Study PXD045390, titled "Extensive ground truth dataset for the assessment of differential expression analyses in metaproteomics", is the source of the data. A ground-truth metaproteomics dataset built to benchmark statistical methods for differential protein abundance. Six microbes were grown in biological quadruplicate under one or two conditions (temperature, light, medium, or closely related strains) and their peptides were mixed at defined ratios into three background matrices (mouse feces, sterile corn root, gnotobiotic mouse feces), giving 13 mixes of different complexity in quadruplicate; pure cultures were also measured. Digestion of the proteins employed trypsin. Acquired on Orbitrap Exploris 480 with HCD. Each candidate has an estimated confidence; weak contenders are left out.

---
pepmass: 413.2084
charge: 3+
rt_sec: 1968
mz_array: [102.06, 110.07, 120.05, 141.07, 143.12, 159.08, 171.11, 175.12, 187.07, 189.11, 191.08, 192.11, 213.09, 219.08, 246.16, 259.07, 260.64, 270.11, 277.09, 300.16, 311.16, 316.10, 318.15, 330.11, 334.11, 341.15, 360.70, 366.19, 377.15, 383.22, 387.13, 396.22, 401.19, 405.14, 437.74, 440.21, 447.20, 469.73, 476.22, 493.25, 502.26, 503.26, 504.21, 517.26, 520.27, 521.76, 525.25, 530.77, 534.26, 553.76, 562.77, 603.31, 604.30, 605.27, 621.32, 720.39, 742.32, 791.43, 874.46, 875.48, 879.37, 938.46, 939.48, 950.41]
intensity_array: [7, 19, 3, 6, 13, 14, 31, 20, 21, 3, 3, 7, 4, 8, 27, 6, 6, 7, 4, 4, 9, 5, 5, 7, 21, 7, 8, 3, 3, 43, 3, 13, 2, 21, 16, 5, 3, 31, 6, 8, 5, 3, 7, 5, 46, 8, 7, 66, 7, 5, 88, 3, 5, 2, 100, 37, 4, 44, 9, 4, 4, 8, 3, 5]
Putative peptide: IGEM(+15.99)AVTHHAR
Probability: 99%
Other contenders: -
PTMs: oxidation on M4
Formula: C51H84N18O16S
Explained intensity: 87%
Bond coverage: 10 of 10
Precursor neutral mass: 1236.603 Da
Order not fixed by the main ion series: none
Marked peaks:
175.12	y1+ +R
246.16	y2+ +A
383.22	y3+ +H
192.11	y3++
520.27	y4+ +H
260.64	y4++
621.32	y5+ +T
311.16	y5++
720.39	y6+ +V
360.70	y6++
791.43	y7+ +A
396.22	y7++
938.46	y8+ +M(+15.99)
469.73	y8++
534.26	y9++ +E
562.77	y10++ +G
171.11	b2+ +IG
300.16	b3+ +E
366.19	y3-NH3+
502.26	y4-H2O+
603.31	y5-H2O+
604.30	y5-NH3+
874.46	y8-CH4SO+
437.74	y8-CH4SO++
525.25	y9-H2O++
530.77	y10-CH4SO++
553.76	y10-H2O++
143.12	a2+
159.08	internal GE-CO
187.07	internal GE
191.08	internal M(+15.99)A-CO
219.08	internal M(+15.99)A
259.07	internal EM(+15.99)-H2O
277.09	internal EM(+15.99)
316.10	internal GEM(+15.99)-H2O
334.11	internal GEM(+15.99)
405.14	internal GEM(+15.99)A
102.06	Imm-E
110.07	Imm-H